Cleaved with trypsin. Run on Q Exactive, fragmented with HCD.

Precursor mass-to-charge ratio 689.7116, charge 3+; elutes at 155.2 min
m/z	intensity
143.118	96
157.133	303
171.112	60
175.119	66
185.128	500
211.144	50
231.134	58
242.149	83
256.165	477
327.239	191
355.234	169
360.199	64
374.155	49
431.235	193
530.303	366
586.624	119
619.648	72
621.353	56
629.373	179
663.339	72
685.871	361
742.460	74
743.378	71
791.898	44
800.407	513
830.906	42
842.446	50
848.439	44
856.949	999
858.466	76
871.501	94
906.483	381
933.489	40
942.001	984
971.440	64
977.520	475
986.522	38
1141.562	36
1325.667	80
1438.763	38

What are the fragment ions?
175.119 y1 | 360.199 y3 | 431.235 y4 | 530.303 y5 | 629.373 y6 | 742.460 y7 | 871.501 y8 | 986.522 y9 | 621.353 y11²⁺ | 685.871 y12²⁺ | 800.407 y14²⁺ | 856.949 y15²⁺ | 906.483 y16²⁺ | 942.001 y17²⁺ | 977.520 y18²⁺ | 185.128 b2 | 256.165 b3 | 355.234 b4 | 1325.667 b12 | 663.339 b12²⁺ | 1438.763 b13 | 791.898 y14-NH3²⁺ | 848.439 y15-NH3²⁺ | 933.489 y17-NH3²⁺ | 157.133 a2 | 327.239 a4 | 143.118 internal AV-CO | 171.112 internal AV | 242.149 internal AAV

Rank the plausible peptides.
IAAVLNDERVDELVVAQGR (firm)

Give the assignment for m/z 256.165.
Peak at m/z 256.165, assigned b3: the first 3 residues (IAA), charge 1+.

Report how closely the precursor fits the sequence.
Since the calculated m/z is 689.7113, the error works out to +0.5 ppm.

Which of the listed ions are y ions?
y1, y3, y4, y5, y6, y7, y8, y9, y11, y12, y14, y15, y16, y17 and y18.